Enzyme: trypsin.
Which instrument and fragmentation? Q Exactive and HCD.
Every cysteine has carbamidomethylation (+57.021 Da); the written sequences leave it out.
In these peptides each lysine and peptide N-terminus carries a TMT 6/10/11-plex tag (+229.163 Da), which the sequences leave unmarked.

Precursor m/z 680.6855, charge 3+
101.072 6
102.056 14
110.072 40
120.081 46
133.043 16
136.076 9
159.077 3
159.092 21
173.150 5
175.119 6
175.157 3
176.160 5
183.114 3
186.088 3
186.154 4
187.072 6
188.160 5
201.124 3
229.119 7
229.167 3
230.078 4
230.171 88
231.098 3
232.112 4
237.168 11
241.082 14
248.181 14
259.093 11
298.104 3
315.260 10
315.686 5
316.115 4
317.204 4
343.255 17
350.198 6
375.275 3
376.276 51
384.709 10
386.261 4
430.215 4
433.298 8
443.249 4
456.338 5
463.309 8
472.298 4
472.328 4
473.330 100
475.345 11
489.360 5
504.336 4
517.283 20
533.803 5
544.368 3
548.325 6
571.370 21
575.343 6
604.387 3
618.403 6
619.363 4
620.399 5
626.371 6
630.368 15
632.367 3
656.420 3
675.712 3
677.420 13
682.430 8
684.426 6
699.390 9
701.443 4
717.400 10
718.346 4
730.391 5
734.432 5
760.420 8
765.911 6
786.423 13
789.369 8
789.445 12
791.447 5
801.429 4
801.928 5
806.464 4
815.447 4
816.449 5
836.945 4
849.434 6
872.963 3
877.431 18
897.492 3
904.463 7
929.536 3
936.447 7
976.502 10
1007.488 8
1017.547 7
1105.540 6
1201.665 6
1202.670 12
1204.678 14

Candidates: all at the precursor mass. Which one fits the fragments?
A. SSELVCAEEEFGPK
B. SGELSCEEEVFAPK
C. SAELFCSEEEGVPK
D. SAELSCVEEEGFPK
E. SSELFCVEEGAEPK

(D)

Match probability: 0.99
Identified fragments:
mz,ion
473.330,y2
230.171,intact tag
376.276,y1
120.081,imm. F
517.283,b3
877.431,b6
133.043,imm. C(cam)
630.368,b4
102.056,imm. E
677.420,y4
237.168,y2^2
976.502,b7
717.400,b5
699.390,b5-H2O
1105.540,b8
849.434,a6
620.399,y3
317.204,b1
806.464,y5
316.115,int. EEG
298.104,int. EEG-H2O